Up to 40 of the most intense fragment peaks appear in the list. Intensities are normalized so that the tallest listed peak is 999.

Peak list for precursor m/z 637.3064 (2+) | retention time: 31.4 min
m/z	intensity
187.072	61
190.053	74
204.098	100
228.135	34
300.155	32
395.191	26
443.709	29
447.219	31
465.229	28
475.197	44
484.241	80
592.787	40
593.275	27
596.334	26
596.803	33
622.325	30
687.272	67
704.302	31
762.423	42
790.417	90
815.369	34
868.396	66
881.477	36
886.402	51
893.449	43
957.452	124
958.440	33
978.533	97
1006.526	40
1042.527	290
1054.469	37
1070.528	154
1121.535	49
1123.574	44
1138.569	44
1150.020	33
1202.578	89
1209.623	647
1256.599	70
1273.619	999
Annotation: 1273.619 precursor, 1042.527 a(9), 1070.528 b(9), 957.452 b(8), 204.098 y(2), 190.053 b(1), 687.272 b(5), 868.396 b(7)-H2O, 187.072 y(2)-NH3, 886.402 b(7), 475.197 b(3), 893.449 b(8)-CH4SO, 592.787 b(10)++, 1006.526 b(9)-CH4SO, 815.369 b(6), 300.155 y(3)-NH3, 443.709 b(7)++
Top candidate: (+42.01)-M(+15.99)ERPDKAALNA
Posterior probability: 99%
Could also be: none found
PTMs: acetylation on the N-terminus and oxidation on M1; Explained intensity: 58%; Observed mass: 1272.598 Da; Order not shown by the fragments: E2-R3, P4-D5

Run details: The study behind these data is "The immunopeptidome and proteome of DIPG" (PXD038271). This sample is of Homo sapiens origin. Cell pellets lysed in IGEPAL buffer; serial immunoaffinity capture (BB7.2 then W6/32); acid elution, 5 kDa filter, C18 desalting, iRT spike; nanoLC-MS/MS on Q Exactive Plus, DDA, HCD. Sample details: strain: SU-DIPG35; material: cultured cells; health: diffuse intrinsic pontine glioma; medium: tumor stem medium; extract: HLA-A2 peptide pull-down (BB7.2); method: Q Exactive Plus, nanoLC-MS/MS DDA. Was there a digestion step? No, the peptides were measured without protease treatment.